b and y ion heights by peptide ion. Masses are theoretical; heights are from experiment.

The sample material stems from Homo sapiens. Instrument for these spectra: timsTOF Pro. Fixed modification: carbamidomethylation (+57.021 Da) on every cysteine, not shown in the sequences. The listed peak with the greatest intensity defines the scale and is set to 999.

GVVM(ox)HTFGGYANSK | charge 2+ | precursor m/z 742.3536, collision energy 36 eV
'1327.6100': 184 y12
'1250.5623': 158 b12
'1228.5415': 250 y11
'1136.5193': 361 b11
'1081.5061': 342 y10
'1065.4822': 355 b10
'944.4472': 440 y9
'902.4189': 197 b9
'845.3975': 296 b8
'843.3995': 237 y8
'788.3760': 223 b7
'696.3311': 999 y7
'641.3076': 237 b6
'639.3097': 394 y6
'582.2882': 447 y5
'540.2599': 309 b5
'419.2249': 322 y4
'403.2010': 315 b4
'348.1877': 460 y3
'256.1656': 723 b3
'234.1448': 375 y2

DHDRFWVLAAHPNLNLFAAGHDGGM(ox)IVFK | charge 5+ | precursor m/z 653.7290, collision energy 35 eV
'1211.5956': 369 b10
'1140.5585': 453 b9
'1076.5193': 84 y10
'1069.5214': 201 b8
'1059.5370': 336 b18²⁺
'1027.5175': 311 y19²⁺
'1024.0184': 638 b17²⁺
'1019.4979': 84 y9
'956.4373': 470 b7
'950.4843': 831 b16²⁺
'893.9423': 411 b15²⁺
'882.4390': 428 y8
'857.3689': 218 b6
'836.9208': 999 b14²⁺
'767.4120': 445 y7
'723.3573': 462 b12²⁺
'710.3906': 445 y6
'683.3347': 235 y13²⁺
'674.8309': 663 b11²⁺
'671.2896': 546 b5
'653.3691': 193 y5
'609.8004': 655 y12²⁺
'574.2819': 546 y11²⁺
'570.7829': 319 b9²⁺
'535.2643': 672 b8²⁺
'524.2212': 596 b4
'478.7223': 529 b7²⁺
'429.1881': 772 b6²⁺
'393.2496': 638 y3
'294.1812': 453 y2
'262.6142': 680 b4²⁺
'253.0931': 680 b2

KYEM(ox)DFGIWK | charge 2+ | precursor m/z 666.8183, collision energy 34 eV
'1204.5343': 206 y9
'1186.5238': 364 b9
'1041.4709': 435 y8
'1000.4445': 676 b8
'912.4284': 388 y7
'887.3604': 535 b7
'830.3389': 276 b6
'765.3930': 294 y6
'683.2705': 576 b5
'650.3661': 664 y5
'568.2436': 76 b4
'503.2976': 247 y4
'446.2762': 294 y3
'421.2082': 705 b3
'333.1921': 999 y2
'292.1656': 317 b2

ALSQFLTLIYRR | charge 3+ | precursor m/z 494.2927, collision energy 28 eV
'1081.6517': 247 y8
'821.4992': 295 y6
'720.4515': 274 y5
'705.4168': 473 y11²⁺
'648.8748': 999 y10²⁺
'607.3674': 59 y4
'605.3588': 392 y9²⁺
'541.3295': 741 y8²⁺
'494.2834': 188 y3
'467.7953': 414 y7²⁺
'411.2532': 301 y6²⁺
'400.2191': 354 b4
'360.7294': 338 y5²⁺
'272.1605': 317 b3

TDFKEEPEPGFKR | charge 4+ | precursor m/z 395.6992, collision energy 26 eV
'847.3832': 130 b7
'830.4519': 323 y7
'750.3304': 52 b6
'733.3992': 234 y6
'621.2878': 286 b5
'608.8196': 401 y10²⁺
'604.3566': 999 y5
'544.7722': 354 y9²⁺
'507.3038': 692 y4
'450.2823': 890 y3
'303.2139': 120 y2
'217.0819': 291 b2

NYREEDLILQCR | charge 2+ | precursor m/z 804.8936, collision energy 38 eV
'1033.4949': 173 b8
'920.4108': 592 b7
'917.4873': 629 y7
'807.3268': 777 b6
'802.4604': 801 y6
'692.2998': 851 b5
'689.3763': 604 y5
'576.2922': 456 y4
'463.2082': 839 y3
'434.2146': 876 b3
'335.1496': 999 y2

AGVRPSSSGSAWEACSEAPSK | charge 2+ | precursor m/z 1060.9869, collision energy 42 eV
'1343.6339': 158 b14
'957.4749': 460 b11
'742.3842': 644 b8
'655.3522': 315 b7
'402.2347': 999 y4
'331.1976': 959 y3

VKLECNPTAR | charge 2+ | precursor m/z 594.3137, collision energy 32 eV
'960.4567': 543 y8
'847.3727': 193 y7
'718.3301': 841 y6
'558.2994': 210 y5
'444.2565': 999 y4
'347.2037': 911 y3
'341.2547': 543 b3

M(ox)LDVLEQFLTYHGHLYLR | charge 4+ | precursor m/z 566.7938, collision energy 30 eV
'1159.6007': 180 y9
'1058.5530': 506 y8
'895.4897': 153 y7
'895.4728': 389 y14²⁺
'838.9308': 291 y13²⁺
'758.4308': 999 y6
'717.3488': 270 b6
'710.3802': 458 y11²⁺
'701.4093': 333 y5
'636.8460': 472 y10²⁺
'588.3062': 278 b5
'580.3040': 680 y9²⁺
'564.3504': 513 y4
'475.2221': 375 b4
'451.2664': 257 y3
'448.2485': 381 y7²⁺
'376.1537': 194 b3
'288.2030': 83 y2
'261.1267': 69 b2

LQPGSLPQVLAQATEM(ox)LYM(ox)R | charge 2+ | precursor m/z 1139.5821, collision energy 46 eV
'1358.6443': 294 y11
'1303.7368': 470 b13
'1245.5602': 247 y10
'1232.6997': 646 b12
'1174.5231': 282 y9
'1104.6411': 259 b11
'1033.6040': 118 b10
'975.4274': 611 y7
'920.5200': 623 b9
'745.3372': 282 y5
'693.3930': 599 b7
'598.3018': 670 y4
'596.3402': 658 b6
'485.2177': 552 y3
'483.2562': 306 b5
'396.2242': 846 b4
'339.2027': 729 b3
'322.1544': 999 y2
'242.1499': 694 b2

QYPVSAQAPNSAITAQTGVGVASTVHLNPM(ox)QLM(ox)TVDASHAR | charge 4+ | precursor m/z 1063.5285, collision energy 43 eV
'1462.7213': 505 y28²⁺
'1412.1975': 348 y27²⁺
'1312.6497': 674 y25²⁺
'1262.1257': 674 y24²⁺
'1233.6150': 573 y23²⁺
'1214.5801': 438 b12
'1184.0808': 517 y22²⁺
'1106.0359': 618 y20²⁺
'1070.5173': 483 y19²⁺
'1056.5109': 707 b10
'1027.0013': 471 y18²⁺
'1003.4626': 471 y9
'858.4138': 920 y15²⁺
'845.4152': 685 b8
'774.3781': 471 b7
'755.3795': 393 y7
'744.8503': 909 y13²⁺
'646.3195': 876 b6
'575.2824': 247 b5
'541.2841': 999 y5
'488.2504': 247 b4
'292.1292': 326 b2

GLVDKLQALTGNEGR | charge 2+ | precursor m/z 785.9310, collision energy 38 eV
'1400.7493': 246 y13
'1339.7216': 49 b13
'1301.6808': 197 y12
'1186.6538': 113 y11
'1096.6361': 103 b11
'1058.5590': 369 y10
'1039.6146': 103 b10
'945.4749': 856 y9
'938.5670': 468 b9
'825.4829': 241 b8
'817.4163': 561 y8
'754.4457': 187 b7
'746.3792': 521 y7
'633.2951': 994 y6
'626.3872': 999 b6
'532.2474': 285 y5
'513.3031': 576 b5
'475.2259': 162 y4
'385.2082': 280 b4
'361.1830': 340 y3
'270.1812': 118 b3
'232.1404': 418 y2

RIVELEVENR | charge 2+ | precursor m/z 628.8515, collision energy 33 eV
'1100.5946': 346 y9
'1082.5841': 419 b9
'968.5411': 354 b8
'888.4421': 210 y7
'839.4985': 274 b7
'759.3995': 185 y6
'740.4301': 89 b6
'517.2729': 620 y4
'498.3035': 169 b4
'289.1619': 999 y2
'270.1924': 548 b2